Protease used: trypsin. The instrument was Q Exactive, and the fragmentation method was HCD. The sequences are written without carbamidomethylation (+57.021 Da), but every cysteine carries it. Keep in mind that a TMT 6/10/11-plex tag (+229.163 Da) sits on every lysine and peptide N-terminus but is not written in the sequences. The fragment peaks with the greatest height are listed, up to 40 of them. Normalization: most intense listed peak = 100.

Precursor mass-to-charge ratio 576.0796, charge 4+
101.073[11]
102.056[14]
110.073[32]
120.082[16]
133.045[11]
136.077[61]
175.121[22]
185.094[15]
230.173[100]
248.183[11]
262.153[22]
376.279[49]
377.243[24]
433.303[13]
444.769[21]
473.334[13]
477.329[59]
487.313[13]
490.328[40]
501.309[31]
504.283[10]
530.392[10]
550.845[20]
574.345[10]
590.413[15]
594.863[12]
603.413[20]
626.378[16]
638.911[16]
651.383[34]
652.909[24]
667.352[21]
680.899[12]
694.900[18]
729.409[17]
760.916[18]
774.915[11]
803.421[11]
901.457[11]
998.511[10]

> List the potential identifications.
GDKELVSGGSCYITK
Est. probability: 0.99
Next best: none

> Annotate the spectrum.
y1 (376.279); y2 (477.329); y3 (590.413); y4^2 (377.243); b4^2 (444.769); b5^2 (501.309); b6^2 (550.845); b9^2 (651.383); b10^2 (694.900); b11^2 (774.915); imm(E) (102.056); imm(C(cam)) (133.045); imm(Y) (136.077); intact tag (230.173)

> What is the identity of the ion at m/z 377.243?
The m/z 377.243 peak is y4^2, meaning the last 4 residues (YITK), charge 2+.